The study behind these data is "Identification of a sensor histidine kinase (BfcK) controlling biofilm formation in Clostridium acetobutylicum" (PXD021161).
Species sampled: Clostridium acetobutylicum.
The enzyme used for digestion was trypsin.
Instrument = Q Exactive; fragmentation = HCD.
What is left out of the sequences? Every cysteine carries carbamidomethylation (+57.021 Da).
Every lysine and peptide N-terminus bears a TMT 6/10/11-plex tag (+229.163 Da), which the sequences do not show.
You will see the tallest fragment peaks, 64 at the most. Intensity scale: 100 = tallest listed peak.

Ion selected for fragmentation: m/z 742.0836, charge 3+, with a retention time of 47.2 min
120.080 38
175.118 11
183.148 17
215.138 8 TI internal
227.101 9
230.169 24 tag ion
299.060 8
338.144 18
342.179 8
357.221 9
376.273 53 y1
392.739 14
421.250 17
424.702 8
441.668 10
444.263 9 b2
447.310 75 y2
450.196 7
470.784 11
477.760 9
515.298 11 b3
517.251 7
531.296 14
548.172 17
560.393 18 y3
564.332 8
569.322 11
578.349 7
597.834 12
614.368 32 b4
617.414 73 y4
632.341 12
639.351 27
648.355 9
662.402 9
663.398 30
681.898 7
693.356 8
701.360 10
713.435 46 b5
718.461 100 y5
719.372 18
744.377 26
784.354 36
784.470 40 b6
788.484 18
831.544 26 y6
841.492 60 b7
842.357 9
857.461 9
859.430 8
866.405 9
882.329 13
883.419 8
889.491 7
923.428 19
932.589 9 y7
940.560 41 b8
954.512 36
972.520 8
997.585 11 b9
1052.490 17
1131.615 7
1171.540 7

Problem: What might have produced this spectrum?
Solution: VDAVVAGVGT[+79.9663]GGTITGIAK
Assignment confidence: 98%

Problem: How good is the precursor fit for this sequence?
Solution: m/z calculated: 742.0833. Resulting error: +0.4 ppm.

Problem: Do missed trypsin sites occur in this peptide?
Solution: None present.

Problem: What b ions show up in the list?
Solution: b2, b3, b4, b5, b6, b7, b8 and b9.

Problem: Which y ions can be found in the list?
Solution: y1, y2, y3, y4, y5, y6 and y7.